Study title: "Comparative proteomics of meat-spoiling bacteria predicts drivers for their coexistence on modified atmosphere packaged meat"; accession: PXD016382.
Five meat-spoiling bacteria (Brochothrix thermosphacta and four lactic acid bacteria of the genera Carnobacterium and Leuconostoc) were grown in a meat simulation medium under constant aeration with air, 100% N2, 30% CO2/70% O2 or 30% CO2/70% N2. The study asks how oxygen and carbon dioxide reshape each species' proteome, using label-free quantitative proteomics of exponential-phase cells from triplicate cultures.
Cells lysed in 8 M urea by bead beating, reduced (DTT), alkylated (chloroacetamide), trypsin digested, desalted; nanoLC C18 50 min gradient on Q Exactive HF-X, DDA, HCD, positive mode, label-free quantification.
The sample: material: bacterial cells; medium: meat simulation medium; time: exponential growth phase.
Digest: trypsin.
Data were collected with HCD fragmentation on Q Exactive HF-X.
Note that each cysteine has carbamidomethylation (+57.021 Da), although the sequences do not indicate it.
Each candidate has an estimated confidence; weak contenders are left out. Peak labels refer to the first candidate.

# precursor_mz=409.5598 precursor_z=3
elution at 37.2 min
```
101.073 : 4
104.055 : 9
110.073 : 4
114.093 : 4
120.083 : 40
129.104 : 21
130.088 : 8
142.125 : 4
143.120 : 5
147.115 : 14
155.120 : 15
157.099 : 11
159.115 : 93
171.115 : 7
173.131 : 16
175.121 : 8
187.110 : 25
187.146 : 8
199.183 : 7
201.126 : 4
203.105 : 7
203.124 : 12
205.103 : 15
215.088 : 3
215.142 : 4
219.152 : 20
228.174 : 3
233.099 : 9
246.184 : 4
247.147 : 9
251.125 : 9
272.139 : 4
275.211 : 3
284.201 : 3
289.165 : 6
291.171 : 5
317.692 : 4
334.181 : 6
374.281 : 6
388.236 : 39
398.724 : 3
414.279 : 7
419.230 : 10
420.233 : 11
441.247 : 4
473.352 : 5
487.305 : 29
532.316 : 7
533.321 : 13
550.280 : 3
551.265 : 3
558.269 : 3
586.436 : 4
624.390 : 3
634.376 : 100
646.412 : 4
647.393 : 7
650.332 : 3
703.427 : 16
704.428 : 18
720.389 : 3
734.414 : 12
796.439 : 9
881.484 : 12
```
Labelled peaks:
120.08: F immonium
129.10: y(1)-H2O+
147.12: y(1)+
734.41: y(7)+
881.48: y(8)+
104.06: M immonium
130.09: y(1)-NH3+
187.15: a(2)+
374.28: y(3)+
215.14: b(2)+
246.18: y(2)+
441.25: y(8)++
228.17: y(2)-H2O+
Suggested sequence: ITMFSSADKVK
ID confidence: 0.99
Also possible: none found
Mods: none; Molecular formula: C54H91N13O17S; Precursor mass error: +16.2 ppm; Share of listed intensity explained: 19%; Backbone bonds with an ion: 6 of 10; Order not shown by the fragments: I1-T2, S5-D8
Looks chimeric with: IGIIGASGK (2+, m/z 408.26): b(2)+ 171.12, b(3)+ 284.20, y(3)+ 291.17, y(5)+ 419.23, y(6)+ 532.32